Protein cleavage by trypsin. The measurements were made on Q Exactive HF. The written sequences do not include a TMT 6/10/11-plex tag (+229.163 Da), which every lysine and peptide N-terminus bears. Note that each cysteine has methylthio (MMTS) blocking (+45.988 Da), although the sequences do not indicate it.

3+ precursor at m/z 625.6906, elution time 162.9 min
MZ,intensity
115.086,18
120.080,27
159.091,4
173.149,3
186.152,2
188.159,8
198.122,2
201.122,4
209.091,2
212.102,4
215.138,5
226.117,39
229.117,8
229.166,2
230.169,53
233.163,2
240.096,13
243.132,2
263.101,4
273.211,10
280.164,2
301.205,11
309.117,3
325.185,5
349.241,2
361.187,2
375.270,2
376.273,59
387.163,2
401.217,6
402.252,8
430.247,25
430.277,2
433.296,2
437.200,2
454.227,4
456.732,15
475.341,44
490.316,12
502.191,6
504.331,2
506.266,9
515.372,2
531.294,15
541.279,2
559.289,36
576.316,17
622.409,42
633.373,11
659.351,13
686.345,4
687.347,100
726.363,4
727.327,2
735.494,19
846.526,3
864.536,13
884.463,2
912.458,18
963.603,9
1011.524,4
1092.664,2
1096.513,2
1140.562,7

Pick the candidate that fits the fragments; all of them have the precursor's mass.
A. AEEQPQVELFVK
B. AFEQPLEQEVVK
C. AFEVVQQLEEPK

AEEQPQVELFVK, candidate A. b and y ions matched to peaks: 13 for A, 3 for B and 2 for C.

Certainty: near certain, 99%
What each peak is:
imm(F)	120.080
internal QP-CO	198.122
internal VE-CO	201.122
internal EL-CO	215.138
internal QP	226.117
internal VE	229.117
intact tag	230.169
internal EL	243.132
a1	273.211
b1	301.205
internal PQV	325.185
y1	376.273
a2	402.252
b2	430.247
internal PQVE	454.227
y2	475.341
a3	531.294
b3-H2O	541.279
b3	559.289
y3	622.409
a4	659.351
b4	687.347
y4	735.494
y5-H2O	846.526
y5	864.536
a6	884.463
b6	912.458
y6	963.603
b7	1011.524
b8	1140.562